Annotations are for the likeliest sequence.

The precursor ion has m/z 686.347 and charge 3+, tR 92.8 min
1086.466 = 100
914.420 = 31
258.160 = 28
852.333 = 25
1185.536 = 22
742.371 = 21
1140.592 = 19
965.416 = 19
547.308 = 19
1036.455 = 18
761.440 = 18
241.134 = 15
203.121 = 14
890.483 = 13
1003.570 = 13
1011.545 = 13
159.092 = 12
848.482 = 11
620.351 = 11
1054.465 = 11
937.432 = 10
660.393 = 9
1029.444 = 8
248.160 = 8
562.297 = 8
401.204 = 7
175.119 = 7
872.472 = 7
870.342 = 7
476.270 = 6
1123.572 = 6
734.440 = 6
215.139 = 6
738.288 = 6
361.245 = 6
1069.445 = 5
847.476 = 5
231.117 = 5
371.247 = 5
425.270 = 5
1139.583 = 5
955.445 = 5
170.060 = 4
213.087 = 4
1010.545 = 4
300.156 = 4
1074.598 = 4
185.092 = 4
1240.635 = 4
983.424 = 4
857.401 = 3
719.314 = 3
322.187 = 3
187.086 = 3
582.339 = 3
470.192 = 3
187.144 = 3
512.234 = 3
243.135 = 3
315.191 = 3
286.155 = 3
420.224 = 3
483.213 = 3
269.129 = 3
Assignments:
mz,ion
248.160,y2 +TK
361.245,y3 +I
476.270,y4 +D
547.308,y5 +A
660.393,y6 +I
761.440,y7 +T
890.483,y8 +E
1003.570,y9 +L
1074.598,y10 +A
870.342,b7
983.424,b8 +I
1054.465,b9 +A
322.187,y6-NH3^2+
872.472,y8-H2O
213.087,b2-H2O
470.192,b4-H2O
738.288,b6-H2O
852.333,b7-H2O
965.416,b8-H2O
483.213,b8-H2O^2+
1036.455,b9-H2O
300.156,int(IAD)
401.204,int(TIAD)
Peptide: ETEQMHNIALETIADITK
Match probability: 0.99
Mods: none | Elemental formula: C87H145N23O32S | Monoisotopic mass: 2056.0147 Da | Matched intensity: 33% | Backbone bonds with an ion: 10 of 17 | Measured neutral mass: 2056.019 Da
Another precursor seems to contribute: WVGDGDC[+57.0215]FLFR (2+), giving y1 175.119, b2 286.155, y4 582.339, y5 742.371, y6 857.401, y7 914.420, y8 1029.444, y9 1086.466, y10 1185.536

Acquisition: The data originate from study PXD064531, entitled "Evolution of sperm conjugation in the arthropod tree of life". Digestion: trypsin. The mass spectrometer used for acquisition was Orbitrap Fusion Lumos.